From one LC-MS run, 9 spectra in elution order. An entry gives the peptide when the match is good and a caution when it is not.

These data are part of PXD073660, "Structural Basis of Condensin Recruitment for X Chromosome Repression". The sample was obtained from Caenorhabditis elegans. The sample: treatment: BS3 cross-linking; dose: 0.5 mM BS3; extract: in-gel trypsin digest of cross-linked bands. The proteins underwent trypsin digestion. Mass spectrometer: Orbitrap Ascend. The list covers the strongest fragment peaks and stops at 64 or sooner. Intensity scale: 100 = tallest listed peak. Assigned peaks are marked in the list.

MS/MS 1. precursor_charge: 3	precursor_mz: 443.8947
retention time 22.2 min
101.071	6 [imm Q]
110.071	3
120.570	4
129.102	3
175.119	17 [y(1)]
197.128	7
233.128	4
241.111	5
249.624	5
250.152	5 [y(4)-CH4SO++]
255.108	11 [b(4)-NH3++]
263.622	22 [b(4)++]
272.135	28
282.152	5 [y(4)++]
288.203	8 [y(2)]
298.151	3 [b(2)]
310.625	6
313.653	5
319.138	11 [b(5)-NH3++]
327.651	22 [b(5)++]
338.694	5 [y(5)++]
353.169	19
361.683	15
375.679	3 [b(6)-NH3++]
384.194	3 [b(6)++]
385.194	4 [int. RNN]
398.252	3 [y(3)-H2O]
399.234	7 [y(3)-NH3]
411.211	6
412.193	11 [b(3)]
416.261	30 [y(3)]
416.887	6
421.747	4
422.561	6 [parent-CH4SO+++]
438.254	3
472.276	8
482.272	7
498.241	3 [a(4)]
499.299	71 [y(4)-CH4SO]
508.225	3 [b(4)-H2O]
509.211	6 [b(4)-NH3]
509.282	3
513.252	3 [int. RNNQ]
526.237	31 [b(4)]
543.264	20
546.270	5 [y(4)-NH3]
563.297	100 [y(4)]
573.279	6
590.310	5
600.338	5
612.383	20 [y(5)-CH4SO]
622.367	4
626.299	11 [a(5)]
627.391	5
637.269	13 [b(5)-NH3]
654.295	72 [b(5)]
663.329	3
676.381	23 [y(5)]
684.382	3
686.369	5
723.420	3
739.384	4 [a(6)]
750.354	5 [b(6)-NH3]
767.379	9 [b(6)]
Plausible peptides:
#1 [+26.0157]-DRNNQIM[+15.9949]QLR, 0.65

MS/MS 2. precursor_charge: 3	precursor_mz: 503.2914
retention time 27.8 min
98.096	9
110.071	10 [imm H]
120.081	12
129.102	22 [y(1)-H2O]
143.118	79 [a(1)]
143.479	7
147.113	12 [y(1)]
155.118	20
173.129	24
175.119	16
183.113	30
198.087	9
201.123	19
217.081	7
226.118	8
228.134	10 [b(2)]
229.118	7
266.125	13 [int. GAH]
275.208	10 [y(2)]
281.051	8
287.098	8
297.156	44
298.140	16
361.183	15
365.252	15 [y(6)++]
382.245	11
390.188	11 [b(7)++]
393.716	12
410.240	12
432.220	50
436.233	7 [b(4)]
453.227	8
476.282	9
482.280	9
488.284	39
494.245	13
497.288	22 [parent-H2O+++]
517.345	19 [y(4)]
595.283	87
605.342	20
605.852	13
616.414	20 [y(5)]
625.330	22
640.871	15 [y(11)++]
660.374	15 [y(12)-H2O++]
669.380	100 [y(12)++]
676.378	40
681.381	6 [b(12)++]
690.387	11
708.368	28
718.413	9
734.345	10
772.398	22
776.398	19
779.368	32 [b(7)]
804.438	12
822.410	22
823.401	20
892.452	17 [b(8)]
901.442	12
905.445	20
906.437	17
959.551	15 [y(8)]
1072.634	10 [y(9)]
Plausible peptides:
#1 [+57.0215]-IGAHIDDIVNKKK, 0.85

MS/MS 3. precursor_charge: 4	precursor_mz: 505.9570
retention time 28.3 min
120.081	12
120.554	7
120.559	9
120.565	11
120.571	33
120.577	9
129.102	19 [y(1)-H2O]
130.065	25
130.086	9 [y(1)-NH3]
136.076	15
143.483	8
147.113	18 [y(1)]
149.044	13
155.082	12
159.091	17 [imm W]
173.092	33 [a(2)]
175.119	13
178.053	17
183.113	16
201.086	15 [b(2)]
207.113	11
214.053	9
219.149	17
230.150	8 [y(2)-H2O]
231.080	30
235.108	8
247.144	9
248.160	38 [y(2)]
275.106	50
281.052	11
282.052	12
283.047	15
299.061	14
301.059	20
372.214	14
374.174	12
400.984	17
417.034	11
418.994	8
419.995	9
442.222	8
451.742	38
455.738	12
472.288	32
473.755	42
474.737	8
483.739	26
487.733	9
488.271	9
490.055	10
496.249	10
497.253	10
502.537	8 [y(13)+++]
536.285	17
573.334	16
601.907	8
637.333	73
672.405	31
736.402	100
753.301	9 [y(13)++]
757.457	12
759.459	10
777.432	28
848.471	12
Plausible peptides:
#1 AEEWGEDDEAIM[+15.9949]KNDTK and an aluminium ion in place of three protons (+23.958 Da), position not fixed by the fragments, 0.40

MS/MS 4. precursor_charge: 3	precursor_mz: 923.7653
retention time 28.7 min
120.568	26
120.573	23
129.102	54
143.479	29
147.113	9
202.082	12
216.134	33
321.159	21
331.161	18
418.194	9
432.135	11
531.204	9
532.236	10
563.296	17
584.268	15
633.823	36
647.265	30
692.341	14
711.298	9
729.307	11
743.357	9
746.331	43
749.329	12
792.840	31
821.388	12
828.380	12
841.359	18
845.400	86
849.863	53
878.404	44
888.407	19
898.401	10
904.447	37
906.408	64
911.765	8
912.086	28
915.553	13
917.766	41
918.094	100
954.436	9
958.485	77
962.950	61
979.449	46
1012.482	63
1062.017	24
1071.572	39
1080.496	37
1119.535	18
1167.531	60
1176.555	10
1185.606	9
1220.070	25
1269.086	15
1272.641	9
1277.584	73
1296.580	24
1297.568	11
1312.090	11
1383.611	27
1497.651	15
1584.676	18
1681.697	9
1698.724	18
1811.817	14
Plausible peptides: not identified

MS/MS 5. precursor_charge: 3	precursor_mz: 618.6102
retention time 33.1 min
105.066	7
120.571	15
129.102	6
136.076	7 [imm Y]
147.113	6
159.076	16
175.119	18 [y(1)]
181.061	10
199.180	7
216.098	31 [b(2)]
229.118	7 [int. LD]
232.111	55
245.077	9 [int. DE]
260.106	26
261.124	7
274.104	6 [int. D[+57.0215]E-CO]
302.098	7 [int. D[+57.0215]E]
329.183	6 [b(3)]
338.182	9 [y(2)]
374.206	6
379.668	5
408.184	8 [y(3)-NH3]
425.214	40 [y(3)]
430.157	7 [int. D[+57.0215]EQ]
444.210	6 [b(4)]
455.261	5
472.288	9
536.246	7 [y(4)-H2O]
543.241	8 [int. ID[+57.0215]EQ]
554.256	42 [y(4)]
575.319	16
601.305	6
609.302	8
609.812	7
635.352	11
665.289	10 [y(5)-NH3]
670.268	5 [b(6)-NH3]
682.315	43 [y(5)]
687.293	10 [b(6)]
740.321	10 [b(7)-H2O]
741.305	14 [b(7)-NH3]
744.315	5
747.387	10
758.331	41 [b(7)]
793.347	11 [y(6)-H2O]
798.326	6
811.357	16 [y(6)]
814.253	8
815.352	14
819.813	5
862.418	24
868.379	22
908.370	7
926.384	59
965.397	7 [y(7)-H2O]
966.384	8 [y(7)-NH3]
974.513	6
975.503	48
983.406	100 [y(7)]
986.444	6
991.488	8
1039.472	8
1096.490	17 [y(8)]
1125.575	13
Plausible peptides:
#1 SQLDENAID[+57.0215]EQESYR, 0.50
#2 SQLDENAIDE[+57.0215]QESYR, 0.20

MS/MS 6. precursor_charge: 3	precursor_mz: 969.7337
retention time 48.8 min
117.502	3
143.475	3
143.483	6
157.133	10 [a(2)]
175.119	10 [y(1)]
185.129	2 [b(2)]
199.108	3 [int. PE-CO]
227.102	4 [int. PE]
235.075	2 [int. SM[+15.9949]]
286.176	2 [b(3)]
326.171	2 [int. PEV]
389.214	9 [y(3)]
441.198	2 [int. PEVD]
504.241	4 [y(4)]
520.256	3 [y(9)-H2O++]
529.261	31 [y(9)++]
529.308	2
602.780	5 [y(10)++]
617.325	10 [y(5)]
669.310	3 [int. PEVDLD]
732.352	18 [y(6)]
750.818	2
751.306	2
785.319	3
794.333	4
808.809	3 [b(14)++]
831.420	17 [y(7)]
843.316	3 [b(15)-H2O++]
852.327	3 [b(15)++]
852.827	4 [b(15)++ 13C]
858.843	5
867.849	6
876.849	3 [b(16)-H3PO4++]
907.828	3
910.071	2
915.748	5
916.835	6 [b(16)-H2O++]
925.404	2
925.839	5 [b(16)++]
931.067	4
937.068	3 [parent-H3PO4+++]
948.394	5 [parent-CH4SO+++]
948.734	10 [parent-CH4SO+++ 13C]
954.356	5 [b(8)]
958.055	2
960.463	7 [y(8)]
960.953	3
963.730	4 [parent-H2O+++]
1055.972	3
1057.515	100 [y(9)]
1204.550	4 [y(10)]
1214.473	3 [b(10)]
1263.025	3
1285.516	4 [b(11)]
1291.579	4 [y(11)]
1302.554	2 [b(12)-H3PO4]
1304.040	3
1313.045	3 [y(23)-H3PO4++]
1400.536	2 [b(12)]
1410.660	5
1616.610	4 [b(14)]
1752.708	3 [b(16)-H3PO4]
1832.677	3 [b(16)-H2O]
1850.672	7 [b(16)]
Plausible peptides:
#1 ALTS[+79.9663]DDDRPYADTDSM[+15.9949]PEVDLDVDR, 0.90
#2 ALT[+79.9663]SDDDRPYADTDSM[+15.9949]PEVDLDVDR, 0.05

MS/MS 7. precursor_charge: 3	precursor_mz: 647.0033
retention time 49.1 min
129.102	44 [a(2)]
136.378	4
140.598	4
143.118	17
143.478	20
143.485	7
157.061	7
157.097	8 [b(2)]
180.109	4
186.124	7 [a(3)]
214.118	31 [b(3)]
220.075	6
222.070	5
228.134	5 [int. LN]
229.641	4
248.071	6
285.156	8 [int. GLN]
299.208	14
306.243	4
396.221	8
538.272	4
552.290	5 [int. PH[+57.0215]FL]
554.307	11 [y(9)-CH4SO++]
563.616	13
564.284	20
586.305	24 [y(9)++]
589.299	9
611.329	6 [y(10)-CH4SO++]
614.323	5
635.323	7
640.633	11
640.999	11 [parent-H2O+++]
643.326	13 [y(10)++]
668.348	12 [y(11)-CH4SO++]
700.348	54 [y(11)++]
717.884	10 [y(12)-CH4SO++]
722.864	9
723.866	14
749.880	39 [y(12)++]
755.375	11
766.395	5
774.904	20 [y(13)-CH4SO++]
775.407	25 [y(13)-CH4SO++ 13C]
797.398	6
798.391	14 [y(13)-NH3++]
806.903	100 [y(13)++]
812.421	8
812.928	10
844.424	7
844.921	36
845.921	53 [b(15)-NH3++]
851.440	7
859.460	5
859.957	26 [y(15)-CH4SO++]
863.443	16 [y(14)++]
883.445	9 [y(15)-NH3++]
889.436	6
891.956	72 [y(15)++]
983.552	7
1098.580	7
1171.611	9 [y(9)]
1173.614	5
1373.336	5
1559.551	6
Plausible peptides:
#1 GVGLNVNNPH[+57.0215]FLIM[+15.9949]QGR, 0.30

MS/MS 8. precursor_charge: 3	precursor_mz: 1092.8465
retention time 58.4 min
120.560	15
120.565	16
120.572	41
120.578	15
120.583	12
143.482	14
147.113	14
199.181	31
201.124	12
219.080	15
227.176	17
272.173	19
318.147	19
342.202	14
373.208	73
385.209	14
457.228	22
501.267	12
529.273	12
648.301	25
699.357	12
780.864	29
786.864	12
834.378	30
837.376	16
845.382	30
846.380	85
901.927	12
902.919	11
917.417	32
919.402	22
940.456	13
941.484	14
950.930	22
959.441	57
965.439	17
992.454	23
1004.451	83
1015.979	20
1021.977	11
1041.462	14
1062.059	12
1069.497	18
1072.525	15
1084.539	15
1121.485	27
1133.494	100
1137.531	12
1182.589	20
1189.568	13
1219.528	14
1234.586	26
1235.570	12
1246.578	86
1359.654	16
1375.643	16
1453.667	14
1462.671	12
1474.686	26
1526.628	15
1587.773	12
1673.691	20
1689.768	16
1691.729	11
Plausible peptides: none found

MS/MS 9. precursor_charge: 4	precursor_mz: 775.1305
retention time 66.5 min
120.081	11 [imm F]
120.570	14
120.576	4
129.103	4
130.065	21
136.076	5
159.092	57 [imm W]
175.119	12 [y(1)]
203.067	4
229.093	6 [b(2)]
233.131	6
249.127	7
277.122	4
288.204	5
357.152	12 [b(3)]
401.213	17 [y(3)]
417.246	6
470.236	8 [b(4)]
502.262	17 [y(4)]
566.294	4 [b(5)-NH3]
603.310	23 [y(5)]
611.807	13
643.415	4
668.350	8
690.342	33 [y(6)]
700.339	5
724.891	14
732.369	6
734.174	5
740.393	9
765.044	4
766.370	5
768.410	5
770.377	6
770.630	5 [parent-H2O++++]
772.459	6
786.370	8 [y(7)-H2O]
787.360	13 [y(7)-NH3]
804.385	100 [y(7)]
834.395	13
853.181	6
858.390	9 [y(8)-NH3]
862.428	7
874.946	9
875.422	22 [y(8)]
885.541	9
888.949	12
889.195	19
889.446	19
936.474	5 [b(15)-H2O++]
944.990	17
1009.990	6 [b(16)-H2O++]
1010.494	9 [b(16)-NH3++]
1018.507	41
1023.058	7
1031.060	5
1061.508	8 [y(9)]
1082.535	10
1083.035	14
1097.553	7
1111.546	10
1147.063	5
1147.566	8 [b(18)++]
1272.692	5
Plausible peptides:
#1 NNQLLLIK[+58.0055]SFHNFFDM[+15.9949]WANSTTPER, 0.30